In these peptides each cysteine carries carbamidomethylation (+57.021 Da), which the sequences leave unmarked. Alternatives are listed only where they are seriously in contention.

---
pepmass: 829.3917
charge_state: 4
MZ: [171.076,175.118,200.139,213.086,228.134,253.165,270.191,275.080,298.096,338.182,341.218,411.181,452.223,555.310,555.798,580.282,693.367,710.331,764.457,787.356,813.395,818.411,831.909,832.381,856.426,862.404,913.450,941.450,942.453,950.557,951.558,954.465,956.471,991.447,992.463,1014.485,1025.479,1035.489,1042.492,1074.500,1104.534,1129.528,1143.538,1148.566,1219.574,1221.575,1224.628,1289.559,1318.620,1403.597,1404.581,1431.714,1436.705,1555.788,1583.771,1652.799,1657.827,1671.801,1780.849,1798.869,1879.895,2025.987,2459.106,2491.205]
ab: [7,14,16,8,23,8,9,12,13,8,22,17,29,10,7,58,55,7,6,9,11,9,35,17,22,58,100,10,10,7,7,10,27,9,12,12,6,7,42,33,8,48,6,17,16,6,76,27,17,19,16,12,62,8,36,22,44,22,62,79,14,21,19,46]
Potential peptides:
* LRPHFLSVCNPDFSQINCSEGYIQNYR (confidence 99%)
Chemical formula: C145H216N42O44S2; Precursor mass error: -0.6 ppm; Intensity explained: 63%; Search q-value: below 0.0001; Protein: Phospholipid phosphatase 3 (PLPP3, O14495)
Fragment matches: 913.45: y7 | 1798.87: b15 | 1224.63: b10 | 1780.85: b15-H2O | 1436.71: b12 | 580.28: y4 | 693.37: y5 | 1129.53: y9 | 1042.49: y8 | 1583.77: b13 | 452.22: y3 | 956.47: b16^2 | 1289.56: y10 | 228.13: internal IN | 1652.80: b14-H2O | 856.43: y6 | 2025.99: b17 | 1403.60: y11 | 2459.11: b21 | 200.14: internal IN-CO | 175.12: y1 | 275.08: internal CN | 270.19: b2 | 253.17: b2-NH3 | 213.09: internal PD | 338.18: y2 | 1555.79: a13 | 951.56: b8 M+1 | 555.80: b9^2 | 950.56: b8 | 764.46: b6

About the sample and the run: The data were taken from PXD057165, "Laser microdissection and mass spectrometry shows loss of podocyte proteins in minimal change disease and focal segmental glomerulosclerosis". The analysed material came from Homo sapiens. Observational proteomic study comparing podocyte proteins in laser-microdissected glomeruli from kidney biopsies of adults with minimal change disease and primary focal segmental glomerulosclerosis against membranous nephropathy (proteinuric control) and time-zero kidney transplant biopsies (nonproteinuric control). Each case was processed and analysed separately by label-free LC-MS/MS. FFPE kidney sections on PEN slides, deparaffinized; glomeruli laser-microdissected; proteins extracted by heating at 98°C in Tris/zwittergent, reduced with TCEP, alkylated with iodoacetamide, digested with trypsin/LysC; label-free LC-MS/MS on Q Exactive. Recorded for this sample: material: kidney glomeruli (laser-microdissected, FFPE biopsy); clinical group: membranous nephropathy. Digestion enzyme: trypsin. Recorded on Q Exactive.